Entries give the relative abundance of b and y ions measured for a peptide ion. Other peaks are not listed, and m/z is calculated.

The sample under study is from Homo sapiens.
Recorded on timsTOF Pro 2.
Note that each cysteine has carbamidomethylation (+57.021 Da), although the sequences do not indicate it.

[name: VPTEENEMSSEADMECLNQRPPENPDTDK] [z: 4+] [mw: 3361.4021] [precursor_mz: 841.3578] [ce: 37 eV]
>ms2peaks
1. 363.187 / 561 (y(3))
2. 556.261 / 368 (b(5))
3. 575.267 / 386 (y(5))
4. 584.783 / 740 (y(10)^2)
5. 648.813 / 999 (y(11)^2)
6. 670.304 / 368 (b(6))
7. 705.834 / 645 (y(12)^2)
8. 762.376 / 127 (y(13)^2)
9. 799.347 / 240 (b(7))
10. 842.391 / 740 (y(14)^2)
11. 906.913 / 919 (y(15)^2)
12. 915.405 / 368 (y(8))
13. 930.387 / 306 (b(8))
14. 972.433 / 763 (y(16)^2)
15. 1012.458 / 424 (y(9))
16. 1017.419 / 391 (b(9))
17. 1029.946 / 467 (y(17)^2)
18. 1129.986 / 650 (y(19)^2)
19. 1173.502 / 589 (y(20)^2)
20. 1217.018 / 273 (y(21)^2)
21. 1304.531 / 377 (b(12))
22. 1419.558 / 372 (b(13))

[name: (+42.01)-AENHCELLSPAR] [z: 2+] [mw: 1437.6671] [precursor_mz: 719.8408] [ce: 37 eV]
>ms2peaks
1. 343.209 / 322 (y(3))
2. 430.241 / 999 (y(4))
3. 494.199 / 316 (b(4))
4. 543.325 / 606 (y(5))
5. 654.230 / 445 (b(5))
6. 656.409 / 284 (y(6))
7. 783.273 / 393 (b(6))
8. 785.452 / 496 (y(7))
9. 896.357 / 548 (b(7))
10. 945.482 / 586 (y(8))
11. 1009.441 / 226 (b(8))
12. 1082.541 / 354 (y(9))
13. 1196.584 / 155 (y(10))
14. 1264.563 / 522 (b(11))

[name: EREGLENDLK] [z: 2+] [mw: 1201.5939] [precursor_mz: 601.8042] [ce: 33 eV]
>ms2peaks
1. 260.197 / 267 (y(2))
2. 375.224 / 428 (y(3))
3. 472.215 / 246 (b(4))
4. 489.267 / 283 (y(4))
5. 585.299 / 135 (b(5))
6. 618.309 / 254 (y(5))
7. 714.342 / 226 (b(6))
8. 788.415 / 226 (y(7))
9. 828.385 / 228 (b(7))
10. 917.457 / 153 (y(8))
11. 943.412 / 999 (b(8))
12. 1056.496 / 254 (b(9))

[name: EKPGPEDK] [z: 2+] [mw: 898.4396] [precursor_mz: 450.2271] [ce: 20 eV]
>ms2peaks
1. 488.235 / 283 (y(4))
2. 545.257 / 408 (y(5))
3. 638.314 / 296 (b(6))
4. 642.309 / 999 (y(6))
5. 753.341 / 187 (b(7))

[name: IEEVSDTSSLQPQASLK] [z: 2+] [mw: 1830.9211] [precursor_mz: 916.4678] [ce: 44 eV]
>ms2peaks
1. 243.134 / 245 (b(2))
2. 347.229 / 63 (y(3))
3. 372.177 / 688 (b(3))
4. 418.266 / 191 (y(4))
5. 471.245 / 318 (b(4))
6. 546.325 / 251 (y(5))
7. 558.277 / 193 (b(5))
8. 643.377 / 999 (y(6))
9. 673.304 / 149 (b(6))
10. 771.436 / 243 (y(7))
11. 774.352 / 270 (b(7))
12. 861.384 / 172 (b(8))
13. 884.520 / 99 (y(8))
14. 971.552 / 156 (y(9))
15. 1058.584 / 144 (y(10))
16. 1061.500 / 85 (b(10))
17. 1159.632 / 156 (y(11))
18. 1189.558 / 85 (b(11))
19. 1274.659 / 47 (y(12))
20. 1361.691 / 191 (y(13))
21. 1414.670 / 116 (b(13))
22. 1460.759 / 80 (y(14))

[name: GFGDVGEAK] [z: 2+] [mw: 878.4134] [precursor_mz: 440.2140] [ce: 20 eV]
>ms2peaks
1. 404.214 / 311 (y(4))
2. 503.282 / 259 (y(5))
3. 618.309 / 363 (y(6))
4. 675.331 / 999 (y(7))
5. 733.315 / 196 (b(8))

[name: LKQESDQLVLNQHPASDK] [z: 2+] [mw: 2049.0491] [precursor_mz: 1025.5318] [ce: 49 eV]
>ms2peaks
1. 517.262 / 345 (y(5))
2. 654.321 / 313 (y(6))
3. 701.346 / 999 (b(6))
4. 896.422 / 574 (y(8))
5. 942.489 / 122 (b(8))
6. 1009.506 / 457 (y(9))
7. 1041.557 / 356 (b(9))
8. 1108.575 / 197 (y(10))
9. 1154.642 / 829 (b(10))
10. 1221.659 / 330 (y(11))
11. 1268.684 / 468 (b(11))
12. 1349.717 / 531 (y(12))
13. 1464.744 / 345 (y(13))
14. 1533.802 / 48 (b(13))

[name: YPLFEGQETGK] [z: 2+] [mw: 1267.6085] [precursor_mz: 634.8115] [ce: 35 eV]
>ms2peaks
1. 204.134 / 267 (y(2))
2. 261.123 / 170 (b(2))
3. 305.182 / 160 (y(3))
4. 374.207 / 429 (b(3))
5. 434.225 / 280 (y(4))
6. 521.276 / 155 (b(4))
7. 562.283 / 123 (y(5))
8. 619.305 / 408 (y(6))
9. 650.318 / 123 (b(5))
10. 707.340 / 104 (b(6))
11. 748.347 / 544 (y(7))
12. 835.398 / 73 (b(7))
13. 895.416 / 999 (y(8))
14. 964.441 / 124 (b(8))
15. 1008.500 / 426 (y(9))
16. 1065.489 / 102 (b(9))
17. 1105.552 / 176 (y(10))
18. 1122.510 / 133 (b(10))

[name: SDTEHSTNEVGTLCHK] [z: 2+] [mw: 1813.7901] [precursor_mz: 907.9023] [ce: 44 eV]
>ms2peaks
1. 444.202 / 999 (y(3))
2. 557.286 / 392 (y(4))
3. 570.215 / 866 (b(5))
4. 658.334 / 777 (y(5))
5. 715.356 / 784 (y(6))
6. 1001.381 / 252 (b(9))
7. 1157.471 / 570 (b(11))
8. 1245.589 / 696 (y(11))
9. 1258.518 / 400 (b(12))
10. 1531.633 / 592 (b(14))

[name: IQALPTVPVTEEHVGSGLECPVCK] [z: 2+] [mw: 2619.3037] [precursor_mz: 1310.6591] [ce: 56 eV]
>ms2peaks
1. 426.271 / 578 (b(4))
2. 523.324 / 720 (b(5))
3. 723.440 / 335 (b(7))
4. 820.493 / 999 (b(8))
5. 1205.565 / 307 (y(11))